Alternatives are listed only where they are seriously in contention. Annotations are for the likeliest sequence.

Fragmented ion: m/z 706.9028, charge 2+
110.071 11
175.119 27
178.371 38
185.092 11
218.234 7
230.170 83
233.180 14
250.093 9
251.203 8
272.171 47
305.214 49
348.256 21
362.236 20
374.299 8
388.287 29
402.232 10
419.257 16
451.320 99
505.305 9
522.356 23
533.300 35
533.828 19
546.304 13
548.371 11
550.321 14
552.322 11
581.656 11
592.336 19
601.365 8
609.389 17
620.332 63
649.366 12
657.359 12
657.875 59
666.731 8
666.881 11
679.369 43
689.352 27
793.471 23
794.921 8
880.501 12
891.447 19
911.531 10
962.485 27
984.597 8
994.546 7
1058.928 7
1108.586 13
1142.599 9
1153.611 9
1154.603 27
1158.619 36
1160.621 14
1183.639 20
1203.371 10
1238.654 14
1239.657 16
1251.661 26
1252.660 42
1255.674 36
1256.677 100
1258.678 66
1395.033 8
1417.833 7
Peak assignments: 451.32 = y1+ +K[TMTpro]; 522.36 = y2+ +A; 609.39 = y3+ +S; 793.47 = y5+ +SP; 880.50 = y6+ +S; 994.55 = y7+ +N; 362.24 = b1+ +[TMTpro]-G; 419.26 = b2+ +G; 533.30 = b3+ +N; 620.33 = b4+ +S; 891.45 = b7+ +SPS; 962.49 = b8+ +A; 689.35 = b5-H2O+; 505.31 = a3+; 592.34 = a4+; 305.21 = intact tag
Hits:
1. [TMTpro]-GGNSSPSAK[TMTpro], firm
Modified residues: a TMTpro tag on the N-terminus and a TMTpro tag on K9; Formula: C47[13C]14H103N13[15N]4O20; Calculated monoisotopic mass: 1411.7916 Da; Share of listed intensity explained: 31%; Bonds covered: 7 of 8; Peptide ends: one end was not made by the enzyme; Residues the ladder does not order: S5-P6

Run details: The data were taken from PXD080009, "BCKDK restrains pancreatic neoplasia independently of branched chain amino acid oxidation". The specimen is from Mus musculus. The sample: material: pancreas tissue; extract: phosphopeptide enrichment (Fe-NTA). The protein sample was treated with trypsin for digestion. Fragmentation was carried out by HCD, with Orbitrap Fusion Lumos as the instrument.